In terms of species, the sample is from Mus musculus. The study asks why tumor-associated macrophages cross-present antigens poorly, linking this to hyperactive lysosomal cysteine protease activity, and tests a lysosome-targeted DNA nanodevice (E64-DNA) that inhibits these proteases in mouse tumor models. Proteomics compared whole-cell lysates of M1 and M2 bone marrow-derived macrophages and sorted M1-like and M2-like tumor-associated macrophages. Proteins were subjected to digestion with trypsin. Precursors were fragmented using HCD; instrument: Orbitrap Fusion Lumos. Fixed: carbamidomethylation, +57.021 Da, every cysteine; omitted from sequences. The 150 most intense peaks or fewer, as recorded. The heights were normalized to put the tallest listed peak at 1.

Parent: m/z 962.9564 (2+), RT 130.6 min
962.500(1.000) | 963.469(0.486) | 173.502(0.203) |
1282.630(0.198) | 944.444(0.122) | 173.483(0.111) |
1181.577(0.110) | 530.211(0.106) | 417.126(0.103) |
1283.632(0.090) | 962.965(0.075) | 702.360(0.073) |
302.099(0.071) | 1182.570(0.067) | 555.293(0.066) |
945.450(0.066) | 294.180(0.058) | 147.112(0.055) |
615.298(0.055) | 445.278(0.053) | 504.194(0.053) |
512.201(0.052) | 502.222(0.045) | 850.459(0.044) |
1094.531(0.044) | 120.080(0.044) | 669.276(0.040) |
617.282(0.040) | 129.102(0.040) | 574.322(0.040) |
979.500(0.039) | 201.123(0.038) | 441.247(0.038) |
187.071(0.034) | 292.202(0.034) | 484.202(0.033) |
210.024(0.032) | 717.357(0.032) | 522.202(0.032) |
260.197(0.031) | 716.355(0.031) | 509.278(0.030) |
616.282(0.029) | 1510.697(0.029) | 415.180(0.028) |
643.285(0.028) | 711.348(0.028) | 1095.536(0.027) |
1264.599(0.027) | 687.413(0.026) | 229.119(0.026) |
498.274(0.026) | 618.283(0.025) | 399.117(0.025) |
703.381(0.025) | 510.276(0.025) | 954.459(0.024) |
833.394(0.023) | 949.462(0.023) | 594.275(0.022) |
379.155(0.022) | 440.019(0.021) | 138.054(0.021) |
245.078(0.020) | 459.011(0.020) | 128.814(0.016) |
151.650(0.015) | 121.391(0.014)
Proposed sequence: LN[Deamidated]GEDITSDEYLENALK
ID confidence: 0.98
Modifications: deamidation on N2
Calculated mass: 1923.8949 Da
Precursor error: +1.7 ppm
Intensity explained: 31%
Backbone bonds with an ion: 13 of 16
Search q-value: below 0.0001
Measured neutral mass: 1923.898 Da
Stretches of unproven order: L1-N2, G3-E4, N14-A15
Identified fragments: y11+ 1282.630, y10+ 1181.577, b5+ 530.211, int(N[Deamidated]GED) 417.126, y11+ isotope 1283.632, int(N[Deamidated]GE) 302.099, y10+ isotope 1182.570, y1+ 147.112, a6+ 615.298, y4+ 445.278, b5-H2O+ 512.201, y7+ 850.459, y9+ 1094.531, y1-H2O+ 129.102, y5+ 574.322, y8+ 979.500, a2+ 201.123, y2+ 260.197, b4+ 415.180, b6+ 643.285, y9+ isotope 1095.536, y11-H2O+ 1264.599, y6+ 687.413, b2+ 229.119, precursor-NH3++ 954.459